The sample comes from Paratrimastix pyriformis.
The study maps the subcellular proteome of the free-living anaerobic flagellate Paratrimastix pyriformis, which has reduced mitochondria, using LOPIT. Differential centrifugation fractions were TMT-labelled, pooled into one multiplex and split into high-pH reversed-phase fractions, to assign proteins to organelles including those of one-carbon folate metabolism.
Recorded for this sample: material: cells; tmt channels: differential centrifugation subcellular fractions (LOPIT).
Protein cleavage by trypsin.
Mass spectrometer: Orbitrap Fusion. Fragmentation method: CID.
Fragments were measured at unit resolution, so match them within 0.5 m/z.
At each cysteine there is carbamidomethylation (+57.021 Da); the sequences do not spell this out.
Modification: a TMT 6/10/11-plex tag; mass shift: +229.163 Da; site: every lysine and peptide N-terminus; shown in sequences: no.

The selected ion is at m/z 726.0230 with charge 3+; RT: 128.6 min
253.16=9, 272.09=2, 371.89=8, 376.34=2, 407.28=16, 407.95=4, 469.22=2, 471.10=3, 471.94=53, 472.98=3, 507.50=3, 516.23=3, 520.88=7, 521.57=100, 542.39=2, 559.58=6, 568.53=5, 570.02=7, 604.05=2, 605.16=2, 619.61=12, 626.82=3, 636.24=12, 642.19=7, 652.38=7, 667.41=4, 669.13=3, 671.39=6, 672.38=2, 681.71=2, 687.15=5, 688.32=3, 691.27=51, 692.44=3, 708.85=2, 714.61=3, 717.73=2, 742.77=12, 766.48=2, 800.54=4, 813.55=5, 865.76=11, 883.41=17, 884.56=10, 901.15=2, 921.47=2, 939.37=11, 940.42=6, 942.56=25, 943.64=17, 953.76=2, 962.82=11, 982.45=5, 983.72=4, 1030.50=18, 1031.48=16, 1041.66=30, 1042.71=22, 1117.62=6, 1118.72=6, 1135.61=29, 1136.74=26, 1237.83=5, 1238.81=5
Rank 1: QIAEAAEVPVPEDESEFS (0.99)
Modifications: only the fixed ones | Monoisotopic mass: 2175.0422 Da | Bond coverage: 10 of 17 | Protein: GTP-binding nuclear protein (PAPYR_169, A0ABQ8UYU6) | Position in protein: 224-241
Peak annotations: 521.57 is b8^2, 471.94 is b7^2, 1041.66 is b8, 1135.61 is y10, 1136.74 is y10 13C, 942.56 is b7, 1042.71 is b8 13C, 943.64 is b7 13C, 407.28 is b6^2, 619.61 is b10^2, 962.82 is b16^2, 939.37 is y8, 253.16 is y2, 371.89 is b5^2, 570.02 is b9^2, 940.42 is y8 13C, 671.39 is b4, 1237.83 is b10, 813.55 is b6, 1238.81 is b10 13C, 469.22 is y4, 672.38 is b4 13C, 542.39 is b3, 921.47 is y8-H2O